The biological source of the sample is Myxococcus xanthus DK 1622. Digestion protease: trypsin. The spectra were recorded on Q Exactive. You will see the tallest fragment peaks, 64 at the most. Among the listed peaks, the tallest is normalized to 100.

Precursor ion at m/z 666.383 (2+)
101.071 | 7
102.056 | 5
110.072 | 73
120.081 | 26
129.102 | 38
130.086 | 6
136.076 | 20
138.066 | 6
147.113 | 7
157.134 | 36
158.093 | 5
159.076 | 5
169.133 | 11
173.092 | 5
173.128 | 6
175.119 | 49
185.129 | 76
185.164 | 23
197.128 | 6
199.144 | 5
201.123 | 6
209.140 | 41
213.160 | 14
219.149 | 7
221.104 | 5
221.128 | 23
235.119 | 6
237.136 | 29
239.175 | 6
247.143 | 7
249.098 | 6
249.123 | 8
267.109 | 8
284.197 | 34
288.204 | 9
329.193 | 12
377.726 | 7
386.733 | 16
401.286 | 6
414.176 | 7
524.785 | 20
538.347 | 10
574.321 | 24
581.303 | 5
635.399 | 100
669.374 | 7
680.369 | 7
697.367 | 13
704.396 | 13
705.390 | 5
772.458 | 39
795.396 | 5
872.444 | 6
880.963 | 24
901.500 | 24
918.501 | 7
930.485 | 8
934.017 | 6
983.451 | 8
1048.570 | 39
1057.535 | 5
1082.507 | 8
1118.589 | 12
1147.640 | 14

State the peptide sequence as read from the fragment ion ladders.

Precursor m/z 666.383 at 2+ works out to 1330.751 Da neutral mass.

y ions, from the C-terminus, starting at water plus a proton (19.018):
y1 175.119: +156.101 = R
y2 288.204: +113.085 = L/I
y3 401.286: +113.082 = L/I
y4 538.347: +137.061 = H
y5 635.399: +97.052 = P
y6 772.458: +137.059 = H
y7 901.500: +129.042 = E
y8 1048.570: +147.070 = F
y9 1147.640: +99.070 = V
From the last y ion to the whole peptide (MH+): 184.12 = a gap that could be A + L/I

Take a proton (1.007) as the start and read the b series from the N-terminus:
b2 185.129: +184.122 = a gap that could be A + L/I
b3 284.197: +99.068 = V
b ion 697.367: +413.170 = a gap of unknown composition

These steps get as far as [gap 184.122]VFEHPHLLR, leaving the gaps open. Any L could be I.

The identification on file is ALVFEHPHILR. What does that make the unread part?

184.122 Da is AL, whose residues add up to 184.121.
Its calculated mass is 1330.751 Da, and the precursor gives 1330.751.

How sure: 99%
Identified fragments:
102.056 → immonium E
110.072 → immonium H
120.081 → immonium F
157.134 → a2
158.093 → y1-NH3
175.119 → y1
185.129 → b2
185.164 → int LV-CO
213.160 → int LV
219.149 → int VF-CO
235.119 → int HP
247.143 → int VF
249.098 → int EH-H2O
267.109 → int EH
284.197 → b3
288.204 → y2
386.733 → y6 2+
401.286 → y3
414.176 → int FEH
524.785 → y8 2+
538.347 → y4
574.321 → y9 2+
635.399 → y5
669.374 → a6
697.367 → b6
772.458 → y6
901.500 → y7
1048.570 → y8
1147.640 → y9